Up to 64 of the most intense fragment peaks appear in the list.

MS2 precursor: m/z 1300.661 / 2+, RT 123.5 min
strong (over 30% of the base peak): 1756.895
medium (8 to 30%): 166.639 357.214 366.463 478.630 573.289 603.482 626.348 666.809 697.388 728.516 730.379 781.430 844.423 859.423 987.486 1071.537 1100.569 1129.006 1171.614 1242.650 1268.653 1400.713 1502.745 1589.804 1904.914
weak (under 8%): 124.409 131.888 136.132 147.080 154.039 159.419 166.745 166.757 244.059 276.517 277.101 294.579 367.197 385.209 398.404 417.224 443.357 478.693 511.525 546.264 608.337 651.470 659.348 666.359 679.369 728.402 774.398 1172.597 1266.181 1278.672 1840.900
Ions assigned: 417.22 (y4), 546.26 (y5 +E), 659.35 (y6 +L), 730.38 (y7 +A), 859.42 (y8 +E), 987.49 (y9 +Q), 1100.57 (y10 +L), 1171.61 (y11 +A), 1242.65 (y12 +A), 1400.71 (y14 +SA), 1756.90 (y18), 385.21 (b4), 626.35 (b7 +LGA), 697.39 (b8 +A), 844.42 (b9 +M[+15.9949]), 367.20 (b4-H2O), 608.34 (b7-H2O), 357.21 (a4), 1268.65 (prec-CH4SO²⁺)
Hits:
1) PSSLLGAAM[+15.9949]PASTSAAALQEALENAGR	0.99
Intensity explained: 51%
Bond coverage: 14 of 26
Source protein: Nuclear pore complex protein Nup155 (NUP155, O75694)
Residues: 2-28
Observed mass: 2599.307 Da

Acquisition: Biological source: Homo sapiens. For digestion, trypsin was used. Fragmented by HCD.